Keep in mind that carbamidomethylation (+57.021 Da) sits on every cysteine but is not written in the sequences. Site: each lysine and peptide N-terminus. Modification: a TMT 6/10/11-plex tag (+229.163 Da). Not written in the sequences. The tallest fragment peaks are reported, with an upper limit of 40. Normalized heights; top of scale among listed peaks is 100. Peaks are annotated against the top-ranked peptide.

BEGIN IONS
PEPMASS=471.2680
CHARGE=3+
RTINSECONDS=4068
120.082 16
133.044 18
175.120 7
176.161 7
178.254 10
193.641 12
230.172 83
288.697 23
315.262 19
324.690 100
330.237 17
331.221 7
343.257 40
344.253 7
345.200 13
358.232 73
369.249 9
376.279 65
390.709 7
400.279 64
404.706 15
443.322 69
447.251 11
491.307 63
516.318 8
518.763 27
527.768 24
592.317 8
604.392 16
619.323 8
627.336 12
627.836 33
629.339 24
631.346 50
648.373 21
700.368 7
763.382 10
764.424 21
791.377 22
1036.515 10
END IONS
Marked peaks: 376.279 is y1, 491.307 is y2, 604.392 is y3, 764.424 is y4, 193.641 is b1++, 648.373 is b3, 324.690 is b3++, 404.706 is b4++, 1036.515 is b6, 518.763 is b6++, 516.318 is b2-NH3, 631.346 is b3-NH3, 791.377 is b4-NH3, 120.082 is imm. F, 133.044 is imm. C(cam), 230.172 is intact tag
Proposed peptide: RFDCLDK
Reliability: confident
Modifications: only the fixed ones
Theoretical neutral mass: 1410.7695 Da
Mass error: +9.0 ppm
Matched intensity: 52%
Backbone bonds with an ion: 5 of 6
Source protein: Spermidine/putrescine import ATP-binding protein PotA (potA, Q24XJ2)

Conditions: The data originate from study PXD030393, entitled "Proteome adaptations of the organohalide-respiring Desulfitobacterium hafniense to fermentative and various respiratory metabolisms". The sample derives from Desulfitobacterium hafniense DCB-2. Enzymatic digestion was performed using trypsin. Which instrument and fragmentation? Orbitrap Fusion Lumos and HCD.